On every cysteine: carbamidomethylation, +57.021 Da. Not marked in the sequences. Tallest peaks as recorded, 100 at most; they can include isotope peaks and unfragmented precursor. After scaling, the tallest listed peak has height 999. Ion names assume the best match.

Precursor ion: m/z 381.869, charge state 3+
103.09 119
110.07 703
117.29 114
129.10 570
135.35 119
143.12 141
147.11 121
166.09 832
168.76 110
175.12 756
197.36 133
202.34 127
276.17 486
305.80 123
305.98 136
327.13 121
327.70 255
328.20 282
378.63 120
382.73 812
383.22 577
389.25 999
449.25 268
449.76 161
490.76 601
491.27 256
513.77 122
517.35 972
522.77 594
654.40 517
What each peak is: y_1 175.12, y_2 276.17, y_3 389.25, y_4 517.35, y_5 654.40, y_5(2+) 327.70, y_7(2+) 449.25, y_8(2+) 522.77, y_8-CH4SO(2+) 490.76, y_8-H2O(2+) 513.77, immonium H 110.07, y_8-CH4SO(2+)+i 491.27
Match: VM[+15.9949]DQHKLTR 99%
Modified residues: oxidation on M2 | Molecular formula: C47H82N16O15S | Calculated mass: 1142.5866 Da | Matched intensity: 58% | Cleavages seen: 7 of 8 | Organism: Homo sapiens | Order not shown by the fragments: D3-Q4

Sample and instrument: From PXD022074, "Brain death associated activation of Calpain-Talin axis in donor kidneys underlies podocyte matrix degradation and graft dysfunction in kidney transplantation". Taxon: Homo sapiens. Sample details: run type: fraction series; material: kidney cortex biopsy, pooled; fraction: gel slice 10. Proteins were proteolysed with trypsin. Instrument used: Q Exactive HF.